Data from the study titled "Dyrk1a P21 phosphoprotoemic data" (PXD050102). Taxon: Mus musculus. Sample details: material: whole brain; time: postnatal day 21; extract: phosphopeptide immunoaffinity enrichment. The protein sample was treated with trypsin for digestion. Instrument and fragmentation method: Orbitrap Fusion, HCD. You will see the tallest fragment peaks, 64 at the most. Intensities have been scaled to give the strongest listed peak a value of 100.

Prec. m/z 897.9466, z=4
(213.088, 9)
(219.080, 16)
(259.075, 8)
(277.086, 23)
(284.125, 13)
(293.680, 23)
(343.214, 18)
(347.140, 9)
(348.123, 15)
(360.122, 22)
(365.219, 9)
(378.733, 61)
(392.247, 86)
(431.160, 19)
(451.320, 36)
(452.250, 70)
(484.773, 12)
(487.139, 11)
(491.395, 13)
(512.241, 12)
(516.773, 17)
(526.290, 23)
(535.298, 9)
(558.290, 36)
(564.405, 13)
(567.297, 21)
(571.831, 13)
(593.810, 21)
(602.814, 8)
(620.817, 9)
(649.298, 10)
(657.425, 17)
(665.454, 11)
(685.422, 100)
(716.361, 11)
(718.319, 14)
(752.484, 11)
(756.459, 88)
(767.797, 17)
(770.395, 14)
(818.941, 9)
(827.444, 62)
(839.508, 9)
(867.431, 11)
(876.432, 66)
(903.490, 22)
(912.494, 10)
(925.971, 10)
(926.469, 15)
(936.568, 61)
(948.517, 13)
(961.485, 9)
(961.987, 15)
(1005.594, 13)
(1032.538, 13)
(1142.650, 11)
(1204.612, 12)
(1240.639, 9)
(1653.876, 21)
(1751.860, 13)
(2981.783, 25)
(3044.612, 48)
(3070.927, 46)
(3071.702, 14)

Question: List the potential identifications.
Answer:
- (tmtpro)-SPPVAM(ox)ETASTGM(ox)AAVPDALDHS(ph)PSSTLK(tmtpro) (prob. 99%)

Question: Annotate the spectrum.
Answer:
213.088: internal PD
219.080: internal AM(ox)
259.075: internal M(ox)E-H2O
277.086: internal M(ox)E
284.125: internal PDA
347.140: internal GM(ox)AA
348.123: internal AM(ox)E
365.219: internal PPVA
392.247: b1
451.320: y1
564.405: y2
571.831: y8-H3PO4^2+
620.817: y8^2+
649.298: internal PDALDH
657.425: a4
665.454: y3
685.422: b4
752.484: y4
756.459: b5
770.395: y11^2+
827.444: y13-H3PO4^2+
867.431: y13-H2O^2+
876.432: y13^2+
903.490: b6
912.494: y15-H3PO4^2+
925.971: y14^2+
926.469: y14^2+ M+1
936.568: y6
961.485: y15^2+
961.987: y15^2+ M+1
1005.594: y7-H3PO4
1032.538: b7
1142.650: y8-H3PO4
1204.612: b9
1240.639: y8
1653.876: y13-H3PO4
1751.860: y13

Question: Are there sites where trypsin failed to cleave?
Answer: Missed cleavages: none.